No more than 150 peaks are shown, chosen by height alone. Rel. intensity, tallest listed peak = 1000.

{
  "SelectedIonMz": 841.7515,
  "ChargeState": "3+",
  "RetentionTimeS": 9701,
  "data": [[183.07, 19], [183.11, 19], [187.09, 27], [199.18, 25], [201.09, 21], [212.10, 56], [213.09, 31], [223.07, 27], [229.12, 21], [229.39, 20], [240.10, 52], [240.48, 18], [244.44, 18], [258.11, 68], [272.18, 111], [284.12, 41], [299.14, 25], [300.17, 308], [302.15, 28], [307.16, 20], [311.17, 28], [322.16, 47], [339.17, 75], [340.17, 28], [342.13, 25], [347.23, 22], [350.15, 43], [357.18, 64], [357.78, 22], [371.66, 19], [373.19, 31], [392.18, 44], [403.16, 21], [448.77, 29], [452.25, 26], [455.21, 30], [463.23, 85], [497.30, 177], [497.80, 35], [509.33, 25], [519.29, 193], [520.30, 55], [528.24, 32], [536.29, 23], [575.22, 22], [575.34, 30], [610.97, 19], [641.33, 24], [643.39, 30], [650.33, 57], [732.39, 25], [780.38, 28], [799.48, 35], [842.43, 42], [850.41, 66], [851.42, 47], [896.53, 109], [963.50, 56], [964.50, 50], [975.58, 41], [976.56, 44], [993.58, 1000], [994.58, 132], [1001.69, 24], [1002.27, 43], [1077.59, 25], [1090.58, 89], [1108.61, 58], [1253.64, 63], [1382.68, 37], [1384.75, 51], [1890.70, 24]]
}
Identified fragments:
183.11 → y3++
519.29 → y5+
650.33 → y6+
850.41 → y8+
963.50 → y9+
258.11 → b2+
357.18 → b3+
240.10 → b2-H2O+
339.17 → b3-H2O+
452.25 → b4-H2O+
340.17 → b3-H2O+ isotope
520.30 → y5+ isotope
851.42 → y8+ isotope
964.50 → y9+ isotope
Possible sequences:
1. EQVLFSSEPNSTQIIAEMPGFAK | 90%
Molecular formula: C112H175N27O37S
Mass error: -1.4 ppm
Backbone bonds with an ion: 7 of 22
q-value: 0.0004
From protein: DNA-directed RNA polymerase subunit beta' (rpoC, Q8KG14)
Observed mass: 2522.233 Da
Residues the ladder does not order: E1-Q2, L4-I14, A16-E17, P19-G20, F21-K23

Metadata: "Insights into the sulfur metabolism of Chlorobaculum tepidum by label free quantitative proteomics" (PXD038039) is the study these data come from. Sample from Chlorobaculum tepidum TLS. Sample conditions: material: whole cell lysate; time: 40 hours post incubation. The enzyme used for digestion was trypsin. Method used for fragmentation: HCD.